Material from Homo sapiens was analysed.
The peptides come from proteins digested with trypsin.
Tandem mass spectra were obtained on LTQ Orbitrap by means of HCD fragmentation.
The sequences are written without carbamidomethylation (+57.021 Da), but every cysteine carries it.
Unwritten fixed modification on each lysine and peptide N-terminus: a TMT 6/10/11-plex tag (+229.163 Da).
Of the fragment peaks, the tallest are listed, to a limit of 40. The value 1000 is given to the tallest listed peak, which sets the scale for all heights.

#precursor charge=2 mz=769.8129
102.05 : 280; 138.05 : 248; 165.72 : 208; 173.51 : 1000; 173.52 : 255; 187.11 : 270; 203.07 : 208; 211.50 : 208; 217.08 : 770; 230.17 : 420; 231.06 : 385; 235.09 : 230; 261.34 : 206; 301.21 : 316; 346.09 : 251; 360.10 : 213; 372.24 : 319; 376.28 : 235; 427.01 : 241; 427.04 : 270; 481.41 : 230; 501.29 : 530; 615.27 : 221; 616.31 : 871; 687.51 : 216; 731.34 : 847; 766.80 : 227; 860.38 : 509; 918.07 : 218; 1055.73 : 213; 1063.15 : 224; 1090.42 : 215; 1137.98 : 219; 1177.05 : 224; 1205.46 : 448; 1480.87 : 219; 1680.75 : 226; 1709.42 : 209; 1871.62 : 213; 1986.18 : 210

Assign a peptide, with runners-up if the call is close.
#1 AAEDDEDDDVDT [almost certain]

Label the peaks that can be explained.
y2 at 235.09 | b1 at 301.21 | b2 at 372.24 | b3 at 501.29 | b4 at 616.31 | b5 at 731.34 | b6 at 860.38 | b9 at 1205.46 | y1-H2O at 102.05 | y2-H2O at 217.08 | int(DD-CO) at 203.07 | int(DD) at 231.06 | int(DDD) at 346.09 | int(EDD) at 360.10 | cleaved tag at 230.17

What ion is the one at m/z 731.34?
That peak, m/z 731.34, is b5: the first 5 residues (AAEDD), charge 1+.

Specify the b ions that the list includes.
b1, b2, b3, b4, b5, b6 and b9.